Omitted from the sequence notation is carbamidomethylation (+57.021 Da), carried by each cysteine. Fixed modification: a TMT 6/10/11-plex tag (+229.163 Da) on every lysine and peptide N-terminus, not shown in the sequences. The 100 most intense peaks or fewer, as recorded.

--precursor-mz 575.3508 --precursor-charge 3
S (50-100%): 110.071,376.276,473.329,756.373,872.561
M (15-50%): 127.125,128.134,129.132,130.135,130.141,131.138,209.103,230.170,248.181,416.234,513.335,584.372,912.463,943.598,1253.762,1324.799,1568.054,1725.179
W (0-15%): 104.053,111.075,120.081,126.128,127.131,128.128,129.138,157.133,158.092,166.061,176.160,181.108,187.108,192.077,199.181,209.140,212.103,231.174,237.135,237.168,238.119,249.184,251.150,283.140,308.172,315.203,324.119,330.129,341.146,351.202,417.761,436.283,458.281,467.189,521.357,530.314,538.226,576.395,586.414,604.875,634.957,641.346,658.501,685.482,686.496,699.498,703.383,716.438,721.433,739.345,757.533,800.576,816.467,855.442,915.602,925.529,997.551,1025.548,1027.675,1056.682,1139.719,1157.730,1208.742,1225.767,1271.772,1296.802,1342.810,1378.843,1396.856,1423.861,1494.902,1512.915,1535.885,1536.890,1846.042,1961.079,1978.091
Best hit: ADPQDVGLLLPK
Conf.: 0.99
Modifications: only the fixed ones | Elemental formula: C73[13C]8H136N16[15N]2O22 | Calculated mass: 1723.0286 Da | Intensity explained: 48% | Cleavages seen: 9 of 11 | Source protein: Gastric triacylglycerol lipase (LIPF, P07098) | Position in protein: 346-357 | Protein's organism: Homo sapiens
Interpreted peaks: 126.128 is reporter, 127.125 is reporter, 127.131 is reporter, 128.128 is reporter, 128.134 is reporter, 129.132 is reporter, 129.138 is reporter, 130.135 is reporter, 130.141 is reporter, 131.138 is reporter, 230.170 is tag ion, 231.174 is tag ion iso1, 237.168 is y2++, 341.146 is internal-DPQ, 376.276 is y1, 416.234 is b2, 473.329 is y2, 586.414 is y3, 641.346 is b4, 699.498 is y4, 739.345 is b5-NH3, 756.373 is b5, 855.442 is b6, 912.463 is b7, 997.551 is a8, 1025.548 is b8

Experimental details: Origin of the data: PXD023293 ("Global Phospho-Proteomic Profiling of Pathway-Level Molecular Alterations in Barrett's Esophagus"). The material is from Homo sapiens. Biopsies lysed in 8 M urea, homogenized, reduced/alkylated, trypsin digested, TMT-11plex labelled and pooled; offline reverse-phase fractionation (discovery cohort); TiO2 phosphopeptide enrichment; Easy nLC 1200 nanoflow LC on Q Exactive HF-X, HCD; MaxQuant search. The sample: material: esophageal biopsy; multiplexed: Barrett's esophagus, paired adjacent normal and non-Barrett's control biopsies. Proteins were subjected to digestion with trypsin. Data acquired on Q Exactive HF-X. Peaks come from MaxQuant's processed lists, in which most multiply charged fragments are given as 1+.